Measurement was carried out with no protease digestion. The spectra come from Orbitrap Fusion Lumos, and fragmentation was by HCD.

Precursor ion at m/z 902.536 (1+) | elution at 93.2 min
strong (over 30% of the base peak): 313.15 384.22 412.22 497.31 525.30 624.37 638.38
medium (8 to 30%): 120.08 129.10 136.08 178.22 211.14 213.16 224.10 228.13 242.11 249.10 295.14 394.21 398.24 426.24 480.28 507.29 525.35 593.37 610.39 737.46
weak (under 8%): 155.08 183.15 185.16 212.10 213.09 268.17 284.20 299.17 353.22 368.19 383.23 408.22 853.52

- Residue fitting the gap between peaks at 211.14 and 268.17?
  Gap: 57.03 | Match: glycine (G) | Residue mass: 57.02

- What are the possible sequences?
  IPGSAVLVF (99%)

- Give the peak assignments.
  120.08: immonium F
183.15: a2+
211.14: b2+
224.10: int PGS-H2O
242.11: int PGS
268.17: b3+
284.20: int AVL
313.15: int PGSA
398.24: a5+
408.22: b5-H2O+
412.22: int PGSAV
426.24: b5+
497.31: a6+
507.29: b6-H2O+
525.30: b6+
610.39: a7+
638.38: b7+
737.46: b8+

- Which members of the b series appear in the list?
  b2, b3, b5, b6, b7 and b8.

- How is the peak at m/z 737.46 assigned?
  For m/z 737.46, the assignment is b8+: the first 8 residues (IPGSAVLV), charge 1+.

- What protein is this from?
  Peptidyl-prolyl cis-trans isomerase FKBP9 (FKBP9, O95302), residues 349 to 357.